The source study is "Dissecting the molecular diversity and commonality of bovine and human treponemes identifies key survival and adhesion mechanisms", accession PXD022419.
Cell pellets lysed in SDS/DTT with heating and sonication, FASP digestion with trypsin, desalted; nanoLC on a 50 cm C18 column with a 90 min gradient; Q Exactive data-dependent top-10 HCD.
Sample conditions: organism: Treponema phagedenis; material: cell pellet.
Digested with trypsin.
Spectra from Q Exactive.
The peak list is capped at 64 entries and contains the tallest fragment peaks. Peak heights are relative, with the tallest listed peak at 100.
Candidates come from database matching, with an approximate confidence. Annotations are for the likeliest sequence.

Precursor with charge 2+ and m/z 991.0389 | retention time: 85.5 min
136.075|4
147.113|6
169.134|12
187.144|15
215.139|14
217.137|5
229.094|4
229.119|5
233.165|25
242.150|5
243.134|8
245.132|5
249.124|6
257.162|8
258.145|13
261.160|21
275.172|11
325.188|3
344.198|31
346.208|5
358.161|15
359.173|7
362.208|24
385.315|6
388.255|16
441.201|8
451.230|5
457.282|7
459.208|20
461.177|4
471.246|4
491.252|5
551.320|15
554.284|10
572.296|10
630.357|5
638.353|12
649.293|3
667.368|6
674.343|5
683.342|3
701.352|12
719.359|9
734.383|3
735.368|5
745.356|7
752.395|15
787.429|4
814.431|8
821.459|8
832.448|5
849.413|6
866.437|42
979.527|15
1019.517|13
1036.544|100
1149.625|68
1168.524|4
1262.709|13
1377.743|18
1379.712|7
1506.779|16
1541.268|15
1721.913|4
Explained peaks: 147.11 (y1), 275.17 (y2), 388.26 (y3), 551.32 (y4), 638.35 (y5), 752.40 (y6), 866.44 (y7), 979.53 (y8), 1036.54 (y9), 1149.63 (y10), 1262.71 (y11), 1377.74 (y12), 1506.78 (y13), 261.16 (b2), 362.21 (b3), 719.36 (b6), 832.45 (b7), 257.16 (y2-H2O), 258.15 (y2-NH3), 734.38 (y6-H2O), 735.37 (y6-NH3), 849.41 (y7-NH3), 1019.52 (y9-NH3), 344.20 (b3-H2O), 457.28 (b4-H2O), 701.35 (b6-H2O), 814.43 (b7-H2O), 233.17 (a2), 187.14 (internal-TL-CO), 215.14 (internal-TL), 229.09 (internal-NN), 229.12 (internal-DI), 242.15 (internal-LQ), 243.13 (internal-LE), 249.12 (internal-FT), 358.16 (internal-LED), 459.21 (internal-TLED), 471.25 (internal-LEDI), 491.25 (internal-FTLE), 136.08 (immonium Y)
Proposed sequence: LFTLEDILGINNSYLQK 99%
Molecular formula: C91H145N21O28
Monoisotopic mass: 1980.0568 Da
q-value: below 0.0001
Protein match: Flagellar motor switch protein FliG (FUT82_13045, A0A0B7GRG0)
Measured neutral mass: 1980.063 Da
Residues the ladder does not order: L1-F2